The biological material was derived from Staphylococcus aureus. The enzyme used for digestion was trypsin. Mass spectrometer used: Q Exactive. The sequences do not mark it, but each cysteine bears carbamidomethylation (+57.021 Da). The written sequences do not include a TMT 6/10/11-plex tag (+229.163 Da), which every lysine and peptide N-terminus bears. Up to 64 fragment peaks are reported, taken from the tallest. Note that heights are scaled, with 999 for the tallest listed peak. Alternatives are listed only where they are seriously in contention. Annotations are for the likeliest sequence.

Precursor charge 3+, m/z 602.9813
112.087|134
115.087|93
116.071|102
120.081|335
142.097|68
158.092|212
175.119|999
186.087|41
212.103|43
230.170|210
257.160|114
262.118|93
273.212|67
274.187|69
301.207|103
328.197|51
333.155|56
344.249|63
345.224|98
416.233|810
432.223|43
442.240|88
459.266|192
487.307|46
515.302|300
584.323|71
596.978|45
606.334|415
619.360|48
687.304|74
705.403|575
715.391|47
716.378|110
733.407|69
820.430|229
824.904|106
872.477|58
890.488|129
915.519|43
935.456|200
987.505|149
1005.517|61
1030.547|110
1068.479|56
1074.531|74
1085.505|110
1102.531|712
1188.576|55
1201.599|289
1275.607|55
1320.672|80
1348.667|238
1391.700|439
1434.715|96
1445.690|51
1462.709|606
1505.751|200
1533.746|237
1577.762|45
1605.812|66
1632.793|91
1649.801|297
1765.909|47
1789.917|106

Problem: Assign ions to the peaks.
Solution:
* 175.119 = y1
* 416.233 = b2
* 1102.531 = b8
* 1462.709 = b11
* 705.403 = y6
* 1391.700 = y12
* 606.334 = y5
* 120.081 = imm(F)
* 515.302 = b3
* 1201.599 = b9
* 1348.667 = b10
* 1533.746 = b12
* 820.430 = y7
* 158.092 = y1-NH3
* 230.170 = tag ion
* 935.456 = y8
* 1505.751 = a12
* 459.266 = y4
* 987.505 = b7
* 112.087 = imm(R-NH3)
* 257.160 = y2-NH3
* 716.378 = b5
* 1085.505 = b8-NH3
* 301.207 = b1
* 345.224 = y3
* 1434.715 = a11
* 262.118 = FN internal
* 442.240 = y4-NH3
* 1320.672 = a10
* 1074.531 = y9-NH3
* 584.323 = b4-H2O
* 274.187 = y2
* 273.212 = a1
* 872.477 = b6
* 333.155 = FNA internal
* 1275.607 = y11-NH3
* 1188.576 = y10-NH3
* 1445.690 = b11-NH3
* 328.197 = y3-NH3
* 487.307 = a3
* 596.978 = precursor-H2O^3
* 432.223 = VFNA internal
* 186.087 = NA internal

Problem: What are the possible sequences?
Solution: ADVSNRDDVFNAVR
Estimated confidence: firm
Not ruled out: n/a

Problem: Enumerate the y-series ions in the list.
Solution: y1, y2, y3, y4, y5, y6, y7, y8 and y12.

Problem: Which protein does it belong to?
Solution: Diacetyl reductase [(S)-acetoin forming] (butA, P66775), residues 60 to 73.

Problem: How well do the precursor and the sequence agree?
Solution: m/z (calc) = 602.9814; error = -0.1 ppm.